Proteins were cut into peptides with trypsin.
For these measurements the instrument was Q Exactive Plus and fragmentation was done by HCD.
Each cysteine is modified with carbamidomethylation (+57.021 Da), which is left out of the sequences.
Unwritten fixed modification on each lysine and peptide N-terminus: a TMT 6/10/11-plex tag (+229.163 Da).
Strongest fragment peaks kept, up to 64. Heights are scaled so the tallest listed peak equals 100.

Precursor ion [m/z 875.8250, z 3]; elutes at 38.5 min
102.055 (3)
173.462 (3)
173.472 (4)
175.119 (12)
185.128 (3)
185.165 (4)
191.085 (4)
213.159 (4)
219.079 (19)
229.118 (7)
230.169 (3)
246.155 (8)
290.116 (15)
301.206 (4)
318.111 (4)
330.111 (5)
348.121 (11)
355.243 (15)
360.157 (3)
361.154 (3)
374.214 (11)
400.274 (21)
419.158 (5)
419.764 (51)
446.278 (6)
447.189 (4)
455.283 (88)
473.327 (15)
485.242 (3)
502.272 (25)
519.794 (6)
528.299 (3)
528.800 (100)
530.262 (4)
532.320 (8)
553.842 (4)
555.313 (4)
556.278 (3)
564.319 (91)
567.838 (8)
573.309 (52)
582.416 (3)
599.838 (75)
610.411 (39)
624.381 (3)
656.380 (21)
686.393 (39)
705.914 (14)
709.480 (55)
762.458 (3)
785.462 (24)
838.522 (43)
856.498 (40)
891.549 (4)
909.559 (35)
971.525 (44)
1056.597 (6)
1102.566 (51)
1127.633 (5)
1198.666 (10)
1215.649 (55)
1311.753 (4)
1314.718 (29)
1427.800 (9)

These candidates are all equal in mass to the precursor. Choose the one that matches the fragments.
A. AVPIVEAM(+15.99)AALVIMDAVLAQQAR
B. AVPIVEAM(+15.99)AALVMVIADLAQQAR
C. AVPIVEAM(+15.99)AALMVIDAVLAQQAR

A
Matched b and y ions per candidate: 23 for A, 19 for B and 21 for C.

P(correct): 0.99
Assigned peaks:
102.055 Imm-E
175.119 y1
185.128 int. AL
185.165 int. IV-CO
191.085 int. AM(+15.99)-CO
213.159 int. IV
219.079 int. AM(+15.99)
229.118 int. VE
230.169 tag ion
246.155 y2
290.116 int. AM(+15.99)A
301.206 b1
318.111 int. MDA
330.111 int. EAM(+15.99)-H2O
348.121 int. EAM(+15.99)
360.157 int. IMD
361.154 int. AM(+15.99)AA
374.214 y3
400.274 b2
419.158 int. EAM(+15.99)A
447.189 int. VEAM(+15.99)
485.242 y4-NH3
502.272 y4
556.278 y5-NH3
573.309 y5
582.416 a4
610.411 b4
686.393 y6
709.480 b5
785.462 y7
838.522 b6
856.498 y8
891.549 b7-H2O
909.559 b7
971.525 y9
1056.597 b8
1102.566 y10
1127.633 b9
1198.666 b10
1215.649 y11
1311.753 b11
1314.718 y12
1427.800 y13